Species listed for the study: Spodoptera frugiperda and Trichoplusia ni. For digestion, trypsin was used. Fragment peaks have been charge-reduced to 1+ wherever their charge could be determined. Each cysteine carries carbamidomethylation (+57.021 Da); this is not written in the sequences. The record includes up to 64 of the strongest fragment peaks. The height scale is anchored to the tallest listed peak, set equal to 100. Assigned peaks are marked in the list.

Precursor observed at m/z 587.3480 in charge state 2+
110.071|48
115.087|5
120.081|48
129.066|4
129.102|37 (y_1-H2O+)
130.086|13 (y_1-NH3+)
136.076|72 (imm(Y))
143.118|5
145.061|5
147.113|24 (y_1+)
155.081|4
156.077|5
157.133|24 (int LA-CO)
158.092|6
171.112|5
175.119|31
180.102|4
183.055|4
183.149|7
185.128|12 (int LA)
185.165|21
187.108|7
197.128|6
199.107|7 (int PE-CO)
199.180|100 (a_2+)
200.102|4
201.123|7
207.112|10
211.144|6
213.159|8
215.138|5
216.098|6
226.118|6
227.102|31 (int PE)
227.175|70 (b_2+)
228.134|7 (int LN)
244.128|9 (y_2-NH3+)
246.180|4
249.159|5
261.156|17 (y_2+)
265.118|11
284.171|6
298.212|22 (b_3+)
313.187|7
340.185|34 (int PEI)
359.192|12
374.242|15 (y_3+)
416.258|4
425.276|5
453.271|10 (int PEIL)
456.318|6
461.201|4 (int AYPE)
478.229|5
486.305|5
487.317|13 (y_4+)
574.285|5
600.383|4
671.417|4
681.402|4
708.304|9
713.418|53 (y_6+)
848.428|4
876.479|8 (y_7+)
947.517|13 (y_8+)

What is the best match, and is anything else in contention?
LLAYPEILNK (very high)